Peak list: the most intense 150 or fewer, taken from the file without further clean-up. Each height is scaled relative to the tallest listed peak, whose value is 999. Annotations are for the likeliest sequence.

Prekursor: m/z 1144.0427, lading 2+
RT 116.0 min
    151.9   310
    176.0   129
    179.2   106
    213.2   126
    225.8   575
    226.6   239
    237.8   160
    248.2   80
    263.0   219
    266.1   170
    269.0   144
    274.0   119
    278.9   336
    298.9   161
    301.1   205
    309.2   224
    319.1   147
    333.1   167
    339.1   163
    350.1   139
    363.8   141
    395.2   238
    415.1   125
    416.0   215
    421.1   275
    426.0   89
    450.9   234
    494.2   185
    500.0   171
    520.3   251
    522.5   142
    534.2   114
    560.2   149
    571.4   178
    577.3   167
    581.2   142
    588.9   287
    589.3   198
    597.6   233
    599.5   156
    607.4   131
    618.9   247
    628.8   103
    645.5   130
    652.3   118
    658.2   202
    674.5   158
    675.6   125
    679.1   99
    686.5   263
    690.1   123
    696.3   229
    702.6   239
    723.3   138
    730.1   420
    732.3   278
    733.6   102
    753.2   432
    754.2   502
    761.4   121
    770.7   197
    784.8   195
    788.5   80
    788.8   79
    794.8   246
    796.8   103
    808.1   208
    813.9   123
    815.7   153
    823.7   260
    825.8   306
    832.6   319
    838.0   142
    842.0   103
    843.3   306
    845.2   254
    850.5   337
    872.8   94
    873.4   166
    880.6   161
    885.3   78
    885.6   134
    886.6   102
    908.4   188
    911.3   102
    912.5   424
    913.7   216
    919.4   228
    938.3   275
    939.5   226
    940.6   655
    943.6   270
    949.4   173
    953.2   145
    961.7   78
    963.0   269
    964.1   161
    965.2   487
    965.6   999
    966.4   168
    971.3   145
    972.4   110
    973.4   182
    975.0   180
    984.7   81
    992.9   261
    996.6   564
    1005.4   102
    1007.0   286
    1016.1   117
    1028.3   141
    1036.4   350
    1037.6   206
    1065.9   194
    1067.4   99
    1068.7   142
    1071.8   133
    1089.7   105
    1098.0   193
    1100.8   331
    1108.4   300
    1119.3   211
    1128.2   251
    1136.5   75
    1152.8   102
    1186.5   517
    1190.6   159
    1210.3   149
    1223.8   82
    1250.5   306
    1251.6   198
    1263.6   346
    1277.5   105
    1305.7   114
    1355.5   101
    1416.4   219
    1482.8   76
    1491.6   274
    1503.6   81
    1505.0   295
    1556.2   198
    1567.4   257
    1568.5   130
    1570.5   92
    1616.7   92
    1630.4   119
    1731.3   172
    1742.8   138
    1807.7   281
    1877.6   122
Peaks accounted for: 753.2 y6, 965.6 y8 +PD, 1036.4 y9 +A, 1250.5 y11 +DV, 1567.4 y14 +SET, 1100.8 y20^2, 350.1 b3 +SYV, 520.3 b5 +LG, 607.4 b6 +S, 1807.7 y17-17, 589.3 b6-18, 908.4 a9, 1568.5 y14 M+1
Top candidate: SYVLGSLSETDVAPDPM[+15.9949]SQFK (90%)
Calculated mass: 2286.0726 Da
Mass error: -0.8 ppm
Share of listed intensity explained: 13%
Cleavages seen: 9 of 20
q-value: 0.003
Protein match: Pyridoxine/pyridoxamine 5'-phosphate oxidase (pdxH, Q0K7Z0)
Residues: 10-30
Organism: Cupriavidus necator
Order not fixed by the main ion series: Y2-V3, L4-G5, S8-T10, D11-V12, P14-D15, P16-K21

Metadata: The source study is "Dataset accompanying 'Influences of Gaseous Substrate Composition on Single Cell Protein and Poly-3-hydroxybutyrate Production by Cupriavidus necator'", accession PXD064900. Species of origin: Cupriavidus necator H16. Experimental condition: strain: H16 (ATCC 17699); material: cell pellet; medium: defined minimal medium DSM 55 modified. Enzymatic digestion was performed using trypsin. Measurements were performed with Orbitrap Fusion Lumos as the instrument. Fragment masses are of low resolution, good to about 0.5 m/z.